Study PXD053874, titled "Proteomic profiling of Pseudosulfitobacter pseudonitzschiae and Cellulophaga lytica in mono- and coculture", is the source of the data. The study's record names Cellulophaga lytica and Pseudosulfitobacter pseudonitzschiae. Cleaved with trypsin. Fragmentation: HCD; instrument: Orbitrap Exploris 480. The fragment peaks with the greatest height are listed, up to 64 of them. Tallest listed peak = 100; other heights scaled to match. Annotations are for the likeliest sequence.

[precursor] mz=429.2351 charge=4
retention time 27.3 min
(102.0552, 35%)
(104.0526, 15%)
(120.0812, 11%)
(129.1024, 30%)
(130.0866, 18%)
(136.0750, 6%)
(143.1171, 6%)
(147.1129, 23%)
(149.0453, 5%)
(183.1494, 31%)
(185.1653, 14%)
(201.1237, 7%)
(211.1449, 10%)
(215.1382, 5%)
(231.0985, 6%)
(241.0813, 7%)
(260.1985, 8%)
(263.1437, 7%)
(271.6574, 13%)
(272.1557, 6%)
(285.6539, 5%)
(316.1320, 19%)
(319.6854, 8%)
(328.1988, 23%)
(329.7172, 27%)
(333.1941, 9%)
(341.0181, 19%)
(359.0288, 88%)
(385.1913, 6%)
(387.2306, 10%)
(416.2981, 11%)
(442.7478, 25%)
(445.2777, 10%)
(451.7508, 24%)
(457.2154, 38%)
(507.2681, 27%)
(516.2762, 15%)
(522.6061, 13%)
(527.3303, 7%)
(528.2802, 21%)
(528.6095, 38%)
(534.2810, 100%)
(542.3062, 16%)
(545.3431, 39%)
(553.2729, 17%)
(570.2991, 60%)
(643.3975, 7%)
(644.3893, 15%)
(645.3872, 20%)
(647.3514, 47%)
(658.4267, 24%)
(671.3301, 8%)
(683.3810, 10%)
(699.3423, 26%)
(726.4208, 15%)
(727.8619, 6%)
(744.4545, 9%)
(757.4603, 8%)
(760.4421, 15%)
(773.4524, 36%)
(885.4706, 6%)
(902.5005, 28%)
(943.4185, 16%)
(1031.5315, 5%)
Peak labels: 147.1129 is y1 +K | 260.1985 is y2 +I | 416.2981 is y3 +R | 545.3431 is y4 +E | 658.4267 is y5 +L | 329.7172 is y5^2+ | 773.4524 is y6 +D | 387.2306 is y6^2+ | 902.5005 is y7 +E | 451.7508 is y7^2+ | 1031.5315 is y8 +E | 516.2762 is y8^2+ | 534.2810 is y13^3+ | 570.2991 is b5 | 285.6539 is b5^2+ | 683.3810 is b6 +L | 727.8619 is b12^2+ | 129.1024 is y1-18 | 130.0866 is y1-17 | 527.3303 is y4-18 | 885.4706 is y7-17 | 442.7478 is y7-18^2+ | 507.2681 is y8-18^2+ | 553.2729 is b5-17 | 333.1941 is b6-18^2+ | 143.1171 is a2 | 542.3062 is a5 | 457.2154 is int GREN | 102.0552 is immonium E
Peptide: IGRENLEEDLERIK
Chance of being right: 99%
Mods: none
Calculated mass: 1712.9057 Da
Intensity explained: 54%
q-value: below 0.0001
Source protein: Mandelate racemase (Celly_0412, F0RIC1)
Residues: 170-183